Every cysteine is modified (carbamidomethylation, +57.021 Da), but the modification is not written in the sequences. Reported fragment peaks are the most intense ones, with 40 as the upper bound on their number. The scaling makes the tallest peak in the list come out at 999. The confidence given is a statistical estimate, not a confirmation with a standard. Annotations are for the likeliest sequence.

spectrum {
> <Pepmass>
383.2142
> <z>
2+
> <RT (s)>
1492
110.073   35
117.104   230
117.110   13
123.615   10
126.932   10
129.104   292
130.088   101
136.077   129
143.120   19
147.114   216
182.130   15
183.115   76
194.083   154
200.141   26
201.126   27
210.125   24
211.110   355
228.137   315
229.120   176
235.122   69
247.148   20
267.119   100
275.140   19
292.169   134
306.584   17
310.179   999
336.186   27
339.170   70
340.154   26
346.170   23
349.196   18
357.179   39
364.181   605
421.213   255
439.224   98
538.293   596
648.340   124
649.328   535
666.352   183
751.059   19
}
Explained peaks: 310.179 (y2) | 538.293 (y4) | 649.328 (y5-NH3) | 211.110 (b2-NH3) | 228.137 (b2) | 129.104 (y1-H2O) | 421.213 (y3-H2O) | 147.114 (y1) | 666.352 (y5) | 229.120 (internal VE) | 292.169 (y2-H2O) | 136.077 (immonium Y) | 648.340 (y5-H2O) | 130.088 (y1-NH3) | 439.224 (y3) | 339.170 (internal QVE-H2O) | 357.179 (internal QVE) | 201.126 (internal VE-CO) | 200.141 (a2) | 210.125 (b2-H2O)
Peptide matches:
  VQVEYK (prob. 99%)
PTMs: none
Molecular formula: C35H56N8O11
Calculated monoisotopic mass: 764.4069 Da
Precursor error: +9.1 ppm
Precursor neutral mass: 764.414 Da
Residues the ladder does not order: none

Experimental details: The material is from Homo sapiens. Protein cleavage by trypsin. Peptides were fragmented with HCD.